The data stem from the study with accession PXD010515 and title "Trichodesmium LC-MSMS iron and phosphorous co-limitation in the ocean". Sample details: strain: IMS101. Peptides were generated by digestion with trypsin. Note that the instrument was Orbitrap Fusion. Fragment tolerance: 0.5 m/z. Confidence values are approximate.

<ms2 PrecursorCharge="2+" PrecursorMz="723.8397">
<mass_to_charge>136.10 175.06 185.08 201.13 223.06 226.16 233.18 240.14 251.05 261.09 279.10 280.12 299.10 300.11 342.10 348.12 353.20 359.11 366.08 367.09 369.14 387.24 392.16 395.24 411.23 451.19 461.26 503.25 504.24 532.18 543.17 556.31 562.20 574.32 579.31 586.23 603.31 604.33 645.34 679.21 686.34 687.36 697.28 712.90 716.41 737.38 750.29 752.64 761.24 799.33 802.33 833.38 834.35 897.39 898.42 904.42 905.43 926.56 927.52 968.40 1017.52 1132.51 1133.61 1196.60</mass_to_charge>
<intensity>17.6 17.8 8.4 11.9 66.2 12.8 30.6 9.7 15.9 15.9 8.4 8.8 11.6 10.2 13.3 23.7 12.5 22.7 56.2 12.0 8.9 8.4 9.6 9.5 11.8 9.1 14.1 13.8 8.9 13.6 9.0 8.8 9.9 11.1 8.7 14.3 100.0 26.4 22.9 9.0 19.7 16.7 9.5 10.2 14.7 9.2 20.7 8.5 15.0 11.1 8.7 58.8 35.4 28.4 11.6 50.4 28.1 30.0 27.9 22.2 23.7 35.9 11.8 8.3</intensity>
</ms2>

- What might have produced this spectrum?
  SYDLAFM(ox)PFPSR
Confidence: high

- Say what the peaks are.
  imm(Y) 136.10; y1 175.06; a2 223.06; b2-H2O 233.18; b2 251.05; y3-NH3 342.10; b3-H2O 348.12; y3 359.11; b3 366.08; b3 M+1 367.09; a4 451.19; b5-H2O 532.18; y5-NH3 586.23; y5 603.31; y5 M+1 604.33; b6-H2O 679.21; b6 697.28; y6 750.29; y7 897.39; y7 M+1 898.42; y8 968.40; y10 1196.60

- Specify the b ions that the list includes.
  b2, b3 and b6.